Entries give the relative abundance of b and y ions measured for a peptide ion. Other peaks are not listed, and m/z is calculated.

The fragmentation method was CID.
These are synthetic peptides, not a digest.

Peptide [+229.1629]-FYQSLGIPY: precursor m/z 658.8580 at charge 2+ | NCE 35
279.134 [0.58] y2
449.239 [0.01] y4
540.302 [0.01] b2
649.356 [0.04] y6
868.477 [0.02] b5
925.498 [0.04] b6
1038.582 [1.00] b7

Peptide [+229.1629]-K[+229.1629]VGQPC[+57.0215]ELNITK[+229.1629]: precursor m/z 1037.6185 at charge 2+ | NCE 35
376.276 [0.18] y1
477.323 [0.37] y2
564.834 [0.02] b6++
587.428 [0.62] b1
590.407 [0.13] y3
629.355 [0.07] b7++
685.897 [0.06] b8++
686.497 [0.34] b2
704.450 [0.22] y4
742.918 [0.17] b9++
743.518 [0.39] b3
744.408 [0.05] y11++
799.460 [0.08] b10++
817.534 [0.31] y5
849.984 [0.10] b11++
871.577 [1.00] b4
946.577 [0.07] y6
968.629 [0.02] b5
1106.608 [0.04] y7
1128.660 [0.04] b6
1203.661 [0.99] y8
1257.703 [0.25] b7
1331.719 [0.06] y9
1370.787 [0.18] b8
1388.740 [0.43] y10
1484.830 [0.24] b9
1487.809 [0.43] y11
1597.914 [0.25] b10
1698.961 [0.18] b11

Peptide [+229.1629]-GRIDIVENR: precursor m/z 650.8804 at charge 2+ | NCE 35
289.162 [0.36] y2
336.206 [0.07] b4++
392.748 [0.01] b5++
418.204 [0.01] y3
442.282 [0.04] b6++
443.293 [0.09] b2
506.803 [0.09] b7++
507.788 [0.03] y8++
517.273 [0.06] y4
556.377 [0.04] b3
563.825 [0.17] b8++
630.357 [1.00] y5
671.404 [0.70] b4
745.384 [0.04] y6
784.488 [0.04] b5
858.468 [0.13] y7
883.556 [0.06] b6
1012.599 [0.67] b7
1126.642 [0.32] b8

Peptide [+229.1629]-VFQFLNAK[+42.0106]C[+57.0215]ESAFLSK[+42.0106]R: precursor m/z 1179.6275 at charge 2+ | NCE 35
329.239 [0.04] b1
345.224 [0.02] y2
432.257 [0.13] y3
476.307 [0.33] b2
545.341 [0.13] y4
570.279 [0.01] y9++
604.366 [0.76] b3
610.355 [0.01] b8++
690.371 [0.02] b9++
692.409 [0.26] y5
747.872 [0.02] y12++
751.434 [0.75] b4
763.446 [0.17] y6
798.408 [0.02] b11++
804.414 [0.02] y13++
833.927 [0.04] b12++
850.478 [0.62] y7
864.518 [0.62] b5
877.948 [0.04] y14++
907.461 [0.03] b13++
941.978 [0.02] y15++
964.003 [0.03] b14++
978.561 [0.76] b6
979.521 [0.53] y8
1007.519 [0.03] b15++
1049.598 [0.62] b7
1092.572 [0.03] b16++
1139.551 [0.83] y9
1219.704 [0.46] b8
1309.657 [0.72] y10
1379.734 [0.14] b9
1380.694 [0.71] y11
1494.737 [1.00] y12
1508.777 [0.29] b10
1595.809 [0.13] b11
1607.821 [0.56] y13
1666.846 [0.11] b12
1754.889 [0.49] y14
1813.914 [0.15] b13
1882.948 [0.18] y15
1926.999 [0.15] b14

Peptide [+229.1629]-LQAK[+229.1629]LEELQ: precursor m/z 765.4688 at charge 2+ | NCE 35
343.254 [0.06] b1
450.308 [0.08] b4++
471.313 [0.06] b2
506.850 [0.08] b5++
542.350 [0.03] b3
571.371 [0.37] b6++
635.892 [1.00] b7++
692.434 [0.79] b8++
899.608 [0.03] b4
988.588 [0.05] y6
1012.692 [0.02] b5
1059.625 [0.07] y7
1141.734 [0.03] b6
1187.683 [0.09] y8
1270.777 [0.03] b7
1383.861 [0.02] b8

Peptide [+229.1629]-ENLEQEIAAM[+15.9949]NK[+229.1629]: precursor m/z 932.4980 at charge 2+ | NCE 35
359.213 [0.12] b1
376.276 [0.18] y1
473.256 [0.24] b2
490.319 [0.25] y2
586.340 [0.25] b3
637.354 [0.17] y3
708.391 [0.29] y4
715.382 [1.00] b4
753.395 [0.02] y11++
779.428 [0.38] y5
843.441 [0.36] b5
892.512 [0.75] y6
972.484 [0.62] b6
1021.555 [0.15] y7
1085.568 [0.90] b7
1149.614 [0.25] y8
1156.605 [0.47] b8
1227.642 [0.41] b9
1278.656 [0.18] y9
1374.677 [0.14] b10
1391.740 [0.09] y10
1488.720 [0.12] b11
1505.783 [0.15] y11

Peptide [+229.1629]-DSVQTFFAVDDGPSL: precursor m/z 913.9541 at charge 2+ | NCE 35
316.187 [0.06] y3
345.197 [0.05] b1
373.208 [0.05] y4
432.229 [0.02] b2
488.235 [0.06] y5
531.298 [0.06] b3
603.262 [0.48] y6
659.356 [0.13] b4
702.330 [0.21] y7
760.404 [0.12] b5
773.368 [0.33] y8
907.472 [0.03] b6
920.436 [0.05] y9
1054.541 [0.50] b7
1067.504 [0.07] y10
1125.578 [0.26] b8
1168.552 [0.10] y11
1224.646 [1.00] b9
1296.611 [0.05] y12
1339.673 [0.14] b10
1454.700 [0.11] b11
1511.722 [0.12] b12

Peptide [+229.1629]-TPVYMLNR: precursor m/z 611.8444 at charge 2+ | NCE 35
175.119 [0.02] y1
331.218 [0.35] b1
402.246 [0.02] y3
527.339 [0.09] b3
533.286 [0.03] y4
690.402 [0.17] b4
696.350 [0.06] y5
795.418 [0.02] y6
821.443 [0.21] b5
892.471 [1.00] y7
934.527 [0.10] b6
1048.570 [0.11] b7

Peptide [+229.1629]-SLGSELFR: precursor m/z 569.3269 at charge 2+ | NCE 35
175.119 [0.15] y1
317.202 [0.14] b1
322.187 [0.03] y2
430.286 [0.12] b2
435.271 [0.62] y3
487.308 [0.09] b3
564.314 [0.01] y4
574.340 [0.06] b4
651.346 [0.05] y5
703.382 [1.00] b5
708.367 [0.21] y6
816.466 [0.78] b6
821.452 [0.22] y7
963.535 [0.37] b7

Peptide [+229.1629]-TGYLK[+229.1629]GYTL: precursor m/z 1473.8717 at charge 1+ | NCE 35
551.303 [0.13] b3
664.387 [0.15] b4
810.492 [0.24] y5
923.576 [0.15] y6
1021.645 [1.00] b5
1078.666 [0.50] b6
1086.640 [0.08] y7
1143.661 [0.34] y8
1241.729 [0.95] b7
1342.777 [0.58] b8

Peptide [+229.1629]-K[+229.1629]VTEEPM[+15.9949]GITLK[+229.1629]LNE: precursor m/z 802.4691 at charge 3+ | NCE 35
394.276 [0.01] b3++
458.797 [0.07] b4++
523.318 [0.13] b5++
571.845 [0.04] b6++
587.428 [0.01] b1
645.362 [0.03] b7++
673.873 [0.08] b8++
680.889 [0.06] y10++
686.497 [0.01] b2
730.415 [0.09] b9++
732.445 [0.16] y4
780.939 [1.00] b10++
787.544 [0.03] b3
837.481 [0.01] b11++
845.529 [0.05] y5
916.587 [0.03] b4
946.577 [0.14] y6
1016.110 [0.02] b12++
1045.629 [0.15] b5
1059.661 [0.01] y7
1116.683 [0.05] y8
1360.771 [0.03] y10

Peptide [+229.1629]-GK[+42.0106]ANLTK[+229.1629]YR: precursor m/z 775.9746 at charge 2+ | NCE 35
287.192 [0.07] b1
338.182 [0.03] y2
378.234 [0.03] b5++
455.290 [0.02] y5++
457.297 [0.29] b2
512.311 [0.05] y6++
528.334 [0.17] b3
547.830 [0.06] y7++
607.387 [0.17] b7++
632.882 [0.04] y8++
642.377 [0.22] b4
688.919 [0.32] b8++
695.440 [0.13] y3
755.461 [1.00] b5
796.488 [0.15] y4
856.509 [0.07] b6
909.572 [0.14] y5
1023.615 [0.23] y6
1094.652 [0.26] y7
1213.767 [0.07] b7
1264.757 [0.08] y8
1376.830 [0.30] b8